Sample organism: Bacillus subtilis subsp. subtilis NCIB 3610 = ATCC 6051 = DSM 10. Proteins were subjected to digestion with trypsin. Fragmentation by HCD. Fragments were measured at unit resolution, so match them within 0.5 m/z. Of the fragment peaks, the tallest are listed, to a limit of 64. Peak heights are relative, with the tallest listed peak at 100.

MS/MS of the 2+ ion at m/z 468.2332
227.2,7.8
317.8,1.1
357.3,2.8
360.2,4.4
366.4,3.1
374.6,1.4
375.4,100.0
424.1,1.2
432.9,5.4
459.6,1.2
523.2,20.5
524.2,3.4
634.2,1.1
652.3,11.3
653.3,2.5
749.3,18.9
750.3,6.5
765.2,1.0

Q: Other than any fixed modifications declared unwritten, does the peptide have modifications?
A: No.

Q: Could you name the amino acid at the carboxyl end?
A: R = arginine.

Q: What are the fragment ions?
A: [(375.4, "y6^2"), (523.2, "y4"), (749.3, "y6"), (652.3, "y5"), (750.3, "y6 13C"), (432.9, "y7^2"), (360.2, "y3"), (524.2, "y4 13C"), (653.3, "y5 13C"), (634.2, "y5-H2O")]

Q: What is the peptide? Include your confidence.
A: {"ADPEYGKR": "99%"}

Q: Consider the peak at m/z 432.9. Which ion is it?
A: What appears at m/z 432.9 is y7^2, namely the last 7 residues (DPEYGKR), charge 2+.

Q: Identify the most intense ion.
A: The peak at m/z 375.4 is assigned to y6^2, which represents the last 6 residues (PEYGKR), charge 2+.

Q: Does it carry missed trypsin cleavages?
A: 1, C-terminal to K7.